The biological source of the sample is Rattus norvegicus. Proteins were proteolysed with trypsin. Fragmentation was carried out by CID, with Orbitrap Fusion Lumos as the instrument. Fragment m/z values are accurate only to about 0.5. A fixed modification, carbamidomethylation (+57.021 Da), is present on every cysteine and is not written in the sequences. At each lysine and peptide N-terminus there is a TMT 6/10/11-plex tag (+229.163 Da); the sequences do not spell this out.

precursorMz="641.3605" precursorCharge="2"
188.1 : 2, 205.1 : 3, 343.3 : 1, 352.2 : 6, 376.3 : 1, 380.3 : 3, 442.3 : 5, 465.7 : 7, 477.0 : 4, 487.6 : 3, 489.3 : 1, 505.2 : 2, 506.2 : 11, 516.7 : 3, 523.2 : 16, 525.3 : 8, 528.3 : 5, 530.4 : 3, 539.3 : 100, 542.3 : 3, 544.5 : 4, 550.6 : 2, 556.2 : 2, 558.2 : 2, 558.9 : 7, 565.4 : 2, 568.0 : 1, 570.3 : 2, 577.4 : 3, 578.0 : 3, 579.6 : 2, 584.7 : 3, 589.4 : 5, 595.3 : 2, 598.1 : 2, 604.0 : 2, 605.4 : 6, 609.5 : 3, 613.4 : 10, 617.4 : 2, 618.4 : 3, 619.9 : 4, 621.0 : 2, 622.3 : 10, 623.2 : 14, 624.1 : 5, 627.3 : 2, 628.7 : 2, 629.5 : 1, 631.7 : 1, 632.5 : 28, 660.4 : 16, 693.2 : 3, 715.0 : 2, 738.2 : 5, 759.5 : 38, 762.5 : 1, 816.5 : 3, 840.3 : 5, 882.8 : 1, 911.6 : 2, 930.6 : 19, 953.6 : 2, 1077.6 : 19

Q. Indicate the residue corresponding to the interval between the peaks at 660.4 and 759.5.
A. They sit 99.1 apart, and that matches valine (V) (residue mass 99.1).

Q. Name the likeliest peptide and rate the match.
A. IVFAVGNFW
Probability correct: 99%

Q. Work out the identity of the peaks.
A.
mz,ion
205.1,y1
352.2,y2
442.3,b2
506.2,y4-NH3
523.2,y4
589.4,b3
622.3,y5
632.5,parent-H2O++
660.4,b4
693.2,y6
759.5,b5
816.5,b6
840.3,y7
930.6,b7
1077.6,b8

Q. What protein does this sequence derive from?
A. Ornithine aminotransferase, mitochondrial (Oat, P04182), residues 170 to 178.

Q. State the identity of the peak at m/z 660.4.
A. The peak at m/z 660.4 belongs to b4, i.e. the first 4 residues (IVFA), charge 1+.

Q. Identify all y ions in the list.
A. y1, y2, y4, y5, y6 and y7.

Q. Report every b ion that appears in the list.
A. b2, b3, b4, b5, b6, b7 and b8.